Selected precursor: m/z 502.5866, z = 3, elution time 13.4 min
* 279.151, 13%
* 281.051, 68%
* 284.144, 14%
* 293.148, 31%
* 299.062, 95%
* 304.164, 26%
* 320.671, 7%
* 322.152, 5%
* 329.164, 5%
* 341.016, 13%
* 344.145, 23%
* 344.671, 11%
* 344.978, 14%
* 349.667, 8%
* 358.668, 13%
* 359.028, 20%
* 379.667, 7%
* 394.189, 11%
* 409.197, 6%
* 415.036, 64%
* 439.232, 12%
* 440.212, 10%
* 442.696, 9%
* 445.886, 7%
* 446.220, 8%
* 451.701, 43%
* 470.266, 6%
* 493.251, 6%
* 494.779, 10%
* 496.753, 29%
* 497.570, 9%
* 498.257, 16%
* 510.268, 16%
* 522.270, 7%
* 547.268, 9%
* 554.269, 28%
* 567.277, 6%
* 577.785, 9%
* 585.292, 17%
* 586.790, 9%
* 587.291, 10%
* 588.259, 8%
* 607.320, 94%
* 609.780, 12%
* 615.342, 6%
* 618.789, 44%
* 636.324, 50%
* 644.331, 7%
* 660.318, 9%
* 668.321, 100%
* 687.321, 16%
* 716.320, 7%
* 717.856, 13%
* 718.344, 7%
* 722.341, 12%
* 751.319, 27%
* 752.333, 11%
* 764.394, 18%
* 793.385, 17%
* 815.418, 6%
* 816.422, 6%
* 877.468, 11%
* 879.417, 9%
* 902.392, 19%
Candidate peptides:
  AVVEDLKYEHM[Oxidation]R - 99%
Modifications: oxidation on M11; Formula: C65H104N18O21S; Monoisotopic mass: 1504.7344 Da; Cleavages seen: 9 of 11; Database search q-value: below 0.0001; Source protein: Polyribonucleotide nucleotidyltransferase (pnp, Q1DAM1); Residues the ladder does not order: E9-H10, M11-R12
Peak labels: 322.152 = y_2; 588.259 = y_4; 751.319 = y_5; 879.417 = y_6; 440.212 = y_6^2; 496.753 = y_7^2; 554.269 = y_8^2; 618.789 = y_9^2; 668.321 = y_10^2; 445.886 = y_10^3; 717.856 = y_11^2; 687.321 = y_5-CH4SO; 815.418 = y_6-CH4SO; 522.270 = y_8-CH4SO^2; 586.790 = y_9-CH4SO^2; 609.780 = y_9-H2O^2; 636.324 = y_10-CH4SO^2; 344.145 = internal VED; 446.220 = y_10^3+i; 587.291 = y_9-CH4SO^2+i; 816.422 = y_6-CH4SO+i
Probably co-isolated: FRGHSMADPATYR (3+, m/z 503.57): 439.232 = y_3; 498.257 = b_4; 510.268 = y_4; 585.292 = b_5; 607.320 = y_5; 793.385 = y_7; 902.392 = b_8

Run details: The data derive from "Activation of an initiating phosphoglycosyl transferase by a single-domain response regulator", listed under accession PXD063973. Sample: Myxococcus xanthus DK 1622. Recorded for this sample: strain: DK1622 background; material: cells. Protease: trypsin. The peptide ions were fragmented by HCD; the mass spectrometer was Orbitrap Exploris 480.